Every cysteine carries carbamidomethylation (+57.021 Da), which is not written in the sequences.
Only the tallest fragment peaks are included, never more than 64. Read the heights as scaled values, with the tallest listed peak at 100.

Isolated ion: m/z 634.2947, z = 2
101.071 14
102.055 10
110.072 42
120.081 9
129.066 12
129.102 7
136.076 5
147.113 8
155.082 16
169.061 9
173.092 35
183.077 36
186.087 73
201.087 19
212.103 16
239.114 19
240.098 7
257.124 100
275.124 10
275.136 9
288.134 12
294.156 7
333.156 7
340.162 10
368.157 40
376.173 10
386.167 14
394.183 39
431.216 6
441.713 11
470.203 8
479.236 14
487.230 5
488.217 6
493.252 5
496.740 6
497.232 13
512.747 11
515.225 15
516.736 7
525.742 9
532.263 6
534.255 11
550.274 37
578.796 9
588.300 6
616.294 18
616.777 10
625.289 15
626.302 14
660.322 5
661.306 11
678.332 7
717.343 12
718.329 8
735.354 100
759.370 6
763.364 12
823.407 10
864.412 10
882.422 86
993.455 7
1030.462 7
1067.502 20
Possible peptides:
1. EAGQFGQGVHHT (near certain)
Molecular formula: C54H78N18O18 | Calculated mass: 1266.5741 Da | Mass error: +0.6 ppm | Share of listed intensity explained: 79% | Backbone bonds with an ion: 8 of 11 | Protein: Suprabasin (SBSN, Q6UWP8) | Species: Homo sapiens | Neutral mass: 1266.575 Da
Explained peaks:
101.071 14 immonium Q
102.055 10 a1
110.072 42 immonium H
120.081 9 immonium F
129.066 12 int AG
129.102 7 n/a
136.076 5 n/a
147.113 8 n/a
155.082 16 n/a
169.061 9 n/a
173.092 35 a2
183.077 36 b2-H2O
186.087 73 int GQ
201.087 19 b2
212.103 16 n/a
239.114 19 y2-H2O
240.098 7 b3-H2O
257.124 100 y2
275.124 10 int HH
275.136 9 n/a
288.134 12 n/a
294.156 7 int GVH
333.156 7 int GQF
340.162 10 n/a
368.157 40 b4-H2O
376.173 10 y3-H2O
386.167 14 b4
394.183 39 y3
431.216 6 int GVHH
441.713 11 y8^2
470.203 8 n/a
479.236 14 n/a
487.230 5 n/a
488.217 6 n/a
493.252 5 y4
496.740 6 y9-H2O^2
497.232 13 b10-H2O^2
512.747 11 n/a
515.225 15 b5-H2O
516.736 7 n/a
525.742 9 y10-NH3^2
532.263 6 y5-H2O
534.255 11 y10^2
550.274 37 y5
578.796 9 n/a
588.300 6 n/a
616.294 18 n/a
616.777 10 n/a
625.289 15 prec-H2O^2
626.302 14 n/a
660.322 5 y6-H2O
661.306 11 y6-NH3
678.332 7 y6
717.343 12 y7-H2O
718.329 8 n/a
735.354 100 y7
759.370 6 n/a
763.364 12 n/a
823.407 10 n/a
864.412 10 y8-H2O
882.422 86 y8
993.455 7 b10-H2O
1030.462 7 n/a
1067.502 20 y10

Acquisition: The sample is from Homo sapiens. The fragmentation method was HCD.